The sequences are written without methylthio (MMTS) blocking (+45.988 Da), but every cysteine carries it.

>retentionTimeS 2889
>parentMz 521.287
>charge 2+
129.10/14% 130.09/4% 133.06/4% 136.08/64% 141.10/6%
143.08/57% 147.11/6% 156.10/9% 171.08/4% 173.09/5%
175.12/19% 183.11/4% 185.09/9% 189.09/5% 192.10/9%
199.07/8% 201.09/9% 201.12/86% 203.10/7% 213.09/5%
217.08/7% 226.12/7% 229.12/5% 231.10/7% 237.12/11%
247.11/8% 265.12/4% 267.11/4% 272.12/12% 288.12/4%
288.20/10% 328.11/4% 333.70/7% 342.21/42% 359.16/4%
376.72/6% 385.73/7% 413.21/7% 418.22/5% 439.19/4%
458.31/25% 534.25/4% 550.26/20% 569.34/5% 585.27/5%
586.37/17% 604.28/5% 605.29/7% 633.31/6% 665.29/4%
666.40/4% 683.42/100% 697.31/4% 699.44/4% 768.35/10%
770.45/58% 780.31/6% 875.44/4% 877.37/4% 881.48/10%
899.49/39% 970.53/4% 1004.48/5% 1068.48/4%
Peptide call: AAESPQGILR
Assignment confidence: very strong, 99%
Alternative assignments: none
Theoretical neutral mass: 1040.5615 Da
Intensity explained: 56%
Cleavages seen: 8 of 9
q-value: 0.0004
From protein: Clathrin heavy chain (AXG93_2402s1260, A0A176VTJ1)
Observed mass: 1040.559 Da
Fragment assignments:
  143.08 b2
  173.09 int. AE-CO
  175.12 y1
  185.09 int. SP
  189.09 int. ES-CO
  199.07 int. ES-H2O
  201.09 int. AE
  217.08 int. ES
  226.12 int. PQ
  272.12 b3
  288.12 int. AES
  288.20 y2
  333.70 y6-NH3²⁺
  342.21 y6²⁺
  359.16 b4
  376.72 y7-H2O²⁺
  385.73 y7²⁺
  458.31 y4
  569.34 y5-NH3
  586.37 y5
  683.42 y6
  770.45 y7
  881.48 y8-H2O
  899.49 y8
  970.53 y9

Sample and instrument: The sample material stems from Marchantia polymorpha. The proteins had been digested by trypsin. Precursors were fragmented using HCD; instrument: Orbitrap Exploris 480.